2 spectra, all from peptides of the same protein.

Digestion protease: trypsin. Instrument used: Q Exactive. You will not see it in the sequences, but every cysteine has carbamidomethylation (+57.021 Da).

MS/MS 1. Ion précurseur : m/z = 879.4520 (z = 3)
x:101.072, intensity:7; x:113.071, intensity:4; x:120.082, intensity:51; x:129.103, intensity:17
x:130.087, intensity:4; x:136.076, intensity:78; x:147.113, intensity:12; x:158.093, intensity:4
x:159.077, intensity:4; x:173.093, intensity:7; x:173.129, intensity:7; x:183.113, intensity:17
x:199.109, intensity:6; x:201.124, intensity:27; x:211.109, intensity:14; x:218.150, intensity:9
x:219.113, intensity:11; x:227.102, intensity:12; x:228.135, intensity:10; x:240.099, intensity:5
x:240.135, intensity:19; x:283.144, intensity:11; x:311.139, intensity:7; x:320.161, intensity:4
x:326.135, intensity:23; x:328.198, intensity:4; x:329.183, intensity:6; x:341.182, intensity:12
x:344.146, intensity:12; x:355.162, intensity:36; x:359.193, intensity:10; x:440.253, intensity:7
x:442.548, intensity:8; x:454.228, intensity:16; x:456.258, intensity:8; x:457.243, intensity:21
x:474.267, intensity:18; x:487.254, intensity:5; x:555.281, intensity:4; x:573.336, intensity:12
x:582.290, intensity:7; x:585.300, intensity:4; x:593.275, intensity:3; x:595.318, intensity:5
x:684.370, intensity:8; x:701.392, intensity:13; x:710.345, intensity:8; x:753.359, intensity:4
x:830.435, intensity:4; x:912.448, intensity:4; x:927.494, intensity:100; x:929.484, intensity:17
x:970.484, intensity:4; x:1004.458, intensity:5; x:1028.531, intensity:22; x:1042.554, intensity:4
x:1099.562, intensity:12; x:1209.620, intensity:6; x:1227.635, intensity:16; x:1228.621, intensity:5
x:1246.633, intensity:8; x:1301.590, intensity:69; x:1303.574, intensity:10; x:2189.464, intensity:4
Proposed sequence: GTVTVNNKDINAYFATPEQVQQAK
Estimated confidence: 99%
Other contenders: none
Fragment matches: immonium Q (101.072), immonium F (120.082), y1-H2O (129.103), y1-NH3 (130.087), immonium Y (136.076), y1 (147.113), b2 (159.077), AT internal (173.093), TP internal (199.109), y2-NH3 (201.124), y2 (218.150), FA internal (219.113), PE internal (227.102), IN internal (228.135), b3-H2O (240.135), YF-CO internal (283.144), YF internal (311.139), FAT internal (320.161), y3-H2O (328.198), y3-NH3 (329.183), b4-H2O (341.182), PEQ internal (355.162), b4 (359.193), b5-H2O (440.253), PEQV internal (454.228), y4-H2O (456.258), y4-NH3 (457.243), y4 (474.267), b6-NH3 (555.281), y5 (573.336), PEQVQ internal (582.290), y6-NH3 (684.370), y6 (701.392), PEQVQQ internal (710.345), y7 (830.435), b9-NH3 (912.448), y8 (927.494), y9 (1028.531), b10 (1042.554), y10 (1099.562), b12-H2O (1209.620), b12 (1227.635), y11-H2O (1228.621), y11 (1246.633)

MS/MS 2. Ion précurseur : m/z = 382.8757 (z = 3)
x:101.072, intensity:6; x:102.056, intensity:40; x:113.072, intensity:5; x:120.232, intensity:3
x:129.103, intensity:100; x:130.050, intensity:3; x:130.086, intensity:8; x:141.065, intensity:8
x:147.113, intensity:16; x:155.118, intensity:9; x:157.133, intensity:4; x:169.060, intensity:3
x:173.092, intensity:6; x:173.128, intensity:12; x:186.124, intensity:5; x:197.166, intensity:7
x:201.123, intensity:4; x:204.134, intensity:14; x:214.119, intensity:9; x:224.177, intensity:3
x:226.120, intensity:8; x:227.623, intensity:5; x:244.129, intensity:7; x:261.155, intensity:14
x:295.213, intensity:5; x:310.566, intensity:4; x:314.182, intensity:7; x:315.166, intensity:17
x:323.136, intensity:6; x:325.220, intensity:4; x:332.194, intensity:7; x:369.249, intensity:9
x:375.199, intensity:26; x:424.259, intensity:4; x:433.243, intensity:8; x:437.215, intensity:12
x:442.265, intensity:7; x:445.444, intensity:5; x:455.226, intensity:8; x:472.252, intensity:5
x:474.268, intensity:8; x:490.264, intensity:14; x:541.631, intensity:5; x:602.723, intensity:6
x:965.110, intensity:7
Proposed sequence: EGKGTVTVNNK
Estimated confidence: 99%
Other contenders: none
Fragment matches: a1 (102.056), y1-H2O (129.103), y1-NH3 (130.086), y1 (147.113), b2-H2O (169.060), y2-NH3 (244.129), y2 (261.155), b3 (315.166), y3 (375.199), b5-H2O (455.226), y4 (474.268)

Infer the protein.
Small ribosomal subunit protein uS9 (rpsI, A0A0B7GPX1, Treponema phagedenis).

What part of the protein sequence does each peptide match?
EGKGTVTVNNK (22-32), GTVTVNNKDINAYFATPEQVQQAK (25-48).

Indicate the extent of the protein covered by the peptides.
Covered: 27 of 129 residues = 21%.